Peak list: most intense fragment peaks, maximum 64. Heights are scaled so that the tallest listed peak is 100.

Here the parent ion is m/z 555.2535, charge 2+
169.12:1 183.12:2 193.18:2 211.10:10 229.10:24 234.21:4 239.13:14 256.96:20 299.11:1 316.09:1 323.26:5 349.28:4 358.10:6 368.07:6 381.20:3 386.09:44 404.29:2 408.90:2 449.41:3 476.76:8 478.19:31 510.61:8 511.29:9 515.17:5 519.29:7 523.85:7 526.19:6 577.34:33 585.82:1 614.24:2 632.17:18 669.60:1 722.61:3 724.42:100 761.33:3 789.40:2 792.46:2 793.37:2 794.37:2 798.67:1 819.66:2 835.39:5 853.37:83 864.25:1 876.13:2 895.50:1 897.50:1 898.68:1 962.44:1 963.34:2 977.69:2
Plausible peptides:
#1 (ac)-DVEFVEDSK, 80%
Annotated peaks:
234.21	y2
349.28	y3
478.19	y4
577.34	y5
724.42	y6
853.37	y7
476.76	y8++
256.96	b2
386.09	b3
632.17	b5
761.33	b6
963.34	b8
835.39	y7-H2O
239.13	b2-H2O
368.07	b3-H2O
515.17	b4-H2O
229.10	a2
358.10	a3

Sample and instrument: Sample origin: Bacillus subtilis subsp. subtilis str. 168. Recorded for this sample: strain: 168; material: cells; medium: LB; extract: anti-FLAG affinity pull-down, in-gel tryptic digest. The protease here was trypsin. The measurements were made on Q Exactive Plus. The fragment scans are low resolution (about ±0.5 m/z).